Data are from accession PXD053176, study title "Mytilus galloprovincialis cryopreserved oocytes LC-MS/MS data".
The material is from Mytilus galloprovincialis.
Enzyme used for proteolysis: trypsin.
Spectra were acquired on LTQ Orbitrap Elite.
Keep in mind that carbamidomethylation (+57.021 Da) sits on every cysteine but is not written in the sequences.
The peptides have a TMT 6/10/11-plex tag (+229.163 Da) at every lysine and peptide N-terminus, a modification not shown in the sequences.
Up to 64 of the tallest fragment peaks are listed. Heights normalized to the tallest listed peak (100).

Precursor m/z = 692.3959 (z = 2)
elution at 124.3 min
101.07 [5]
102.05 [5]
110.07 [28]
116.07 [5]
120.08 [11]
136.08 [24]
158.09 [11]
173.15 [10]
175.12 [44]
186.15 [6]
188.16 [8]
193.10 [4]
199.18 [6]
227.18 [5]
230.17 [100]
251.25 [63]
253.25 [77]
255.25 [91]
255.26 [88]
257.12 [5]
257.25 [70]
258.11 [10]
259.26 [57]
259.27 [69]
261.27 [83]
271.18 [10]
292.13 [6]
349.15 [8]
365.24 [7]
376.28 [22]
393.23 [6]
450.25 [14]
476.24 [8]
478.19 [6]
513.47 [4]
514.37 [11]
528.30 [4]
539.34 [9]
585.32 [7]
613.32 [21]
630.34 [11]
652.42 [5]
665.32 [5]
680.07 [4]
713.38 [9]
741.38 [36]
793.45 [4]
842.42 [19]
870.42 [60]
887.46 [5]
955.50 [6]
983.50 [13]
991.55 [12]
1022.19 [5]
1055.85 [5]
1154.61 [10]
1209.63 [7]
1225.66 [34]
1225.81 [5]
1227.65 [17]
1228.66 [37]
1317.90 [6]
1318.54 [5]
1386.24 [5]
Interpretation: YGYQEILLR
Match confidence: very strong, 99%
Modified residues: only the fixed ones
Share of listed intensity explained: 32%
Backbone bonds with an ion: 7 of 8
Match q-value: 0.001
Neutral mass: 1382.777 Da
Order taken from the database: none
Annotated peaks: y1 at 175.12, y4 at 514.37, y8 at 991.55, b1 at 393.23, b2 at 450.25, b3 at 613.32, b4 at 741.38, b5 at 870.42, b6 at 983.50, y1-NH3 at 158.09, y2-NH3 at 271.18, a1 at 365.24, a3 at 585.32, a4 at 713.38, a5 at 842.42, int. GYQ at 349.15, int. GYQE at 478.19, imm Q at 101.07, imm E at 102.05, imm Y at 136.08, whole tag at 230.17